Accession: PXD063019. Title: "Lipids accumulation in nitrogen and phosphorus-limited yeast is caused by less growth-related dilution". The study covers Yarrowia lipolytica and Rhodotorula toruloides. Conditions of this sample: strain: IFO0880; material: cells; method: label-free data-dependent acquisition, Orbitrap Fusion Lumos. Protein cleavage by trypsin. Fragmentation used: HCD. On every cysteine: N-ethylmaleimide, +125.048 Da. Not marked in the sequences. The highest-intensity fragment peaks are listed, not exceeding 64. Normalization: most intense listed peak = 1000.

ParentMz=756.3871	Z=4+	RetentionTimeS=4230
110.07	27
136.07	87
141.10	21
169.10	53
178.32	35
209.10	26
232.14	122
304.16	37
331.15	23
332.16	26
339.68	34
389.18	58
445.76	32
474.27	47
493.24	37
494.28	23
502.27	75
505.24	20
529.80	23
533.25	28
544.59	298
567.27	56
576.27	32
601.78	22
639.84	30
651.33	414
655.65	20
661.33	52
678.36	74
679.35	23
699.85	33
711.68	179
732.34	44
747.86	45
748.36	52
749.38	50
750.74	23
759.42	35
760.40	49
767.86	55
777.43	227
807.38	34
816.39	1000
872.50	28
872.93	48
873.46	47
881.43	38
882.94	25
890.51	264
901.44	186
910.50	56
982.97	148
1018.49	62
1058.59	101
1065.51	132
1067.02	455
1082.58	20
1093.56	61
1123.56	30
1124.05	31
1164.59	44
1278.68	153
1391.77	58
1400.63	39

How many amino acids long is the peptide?
Length: 32 residues.

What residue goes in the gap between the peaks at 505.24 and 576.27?
The gap amounts to 71.03; the matching residue is alanine (A) at residue mass 71.04.

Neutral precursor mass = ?
Neutral mass = 4 × (m/z − 1.00728) = 3021.519 Da.

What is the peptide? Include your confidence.
QGPLGGPAVLPAYGLPAGGFHPSPAHAASN(+0.98)GR - firm

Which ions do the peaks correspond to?
y2 232.14; y5 505.24; y6 576.27; y9 881.43; y11 1065.51; y11 2+ 533.25; y12 2+ 601.78; y15 2+ 732.34; y16 2+ 767.86; y17 2+ 816.39; y17 3+ 544.59; y18 2+ 872.93; y19 2+ 901.44; y20 2+ 982.97; y20 3+ 655.65; y21 2+ 1018.49; y22 2+ 1067.02; y22 3+ 711.68; y23 2+ 1123.56; y23 3+ 749.38; b8 678.36; b9 777.43; b10 890.51; b12 1058.59; b14 1278.68; b15 1391.77; y17-H2O 2+ 807.38; y24-NH3 2+ 1164.59; b6-NH3 493.24; b8-NH3 661.33; b9-H2O 759.42; b9-NH3 760.40; b10-H2O 872.50; internal PA-CO 141.10; internal PA 169.10; internal AH 209.10; internal PAY 332.16; internal PAYG 389.18; internal PAYGL 502.27; internal PAGGFH 567.27; immonium H 110.07; immonium Y 136.07